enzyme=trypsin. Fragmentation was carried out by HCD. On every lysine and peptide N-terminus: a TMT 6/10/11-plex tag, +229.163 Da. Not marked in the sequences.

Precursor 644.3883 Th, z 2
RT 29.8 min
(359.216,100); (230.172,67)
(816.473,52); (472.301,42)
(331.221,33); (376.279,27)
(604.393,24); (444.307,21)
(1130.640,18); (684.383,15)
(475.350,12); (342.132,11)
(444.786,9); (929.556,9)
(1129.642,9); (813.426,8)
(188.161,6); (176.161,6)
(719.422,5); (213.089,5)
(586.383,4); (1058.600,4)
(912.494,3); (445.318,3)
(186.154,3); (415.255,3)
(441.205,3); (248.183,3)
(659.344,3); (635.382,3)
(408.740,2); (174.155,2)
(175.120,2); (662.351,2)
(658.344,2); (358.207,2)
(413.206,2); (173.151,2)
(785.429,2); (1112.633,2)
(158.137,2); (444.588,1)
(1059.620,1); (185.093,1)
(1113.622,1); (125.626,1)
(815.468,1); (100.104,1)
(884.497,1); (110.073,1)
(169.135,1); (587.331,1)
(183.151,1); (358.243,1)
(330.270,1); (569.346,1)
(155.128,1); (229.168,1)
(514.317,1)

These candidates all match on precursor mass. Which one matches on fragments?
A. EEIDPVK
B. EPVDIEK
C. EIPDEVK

Candidate C: EIPDEVK. How many b and y ions match? 6 for A, 4 for B and 12 for C.

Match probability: 0.99
Assigned peaks: 185.093 PD-CO internal, 213.089 PD internal, 230.172 tag ion, 331.221 a1, 342.132 PDE internal, 359.216 b1, 376.279 y1, 408.740 y5++, 441.205 PDEV internal, 444.307 a2, 472.301 b2, 475.350 y2, 586.383 y3-H2O, 604.393 y3, 635.382 parent-H2O++, 684.383 b4, 719.422 y4, 785.429 a5, 813.426 b5, 816.473 y5, 884.497 a6, 912.494 b6, 929.556 y6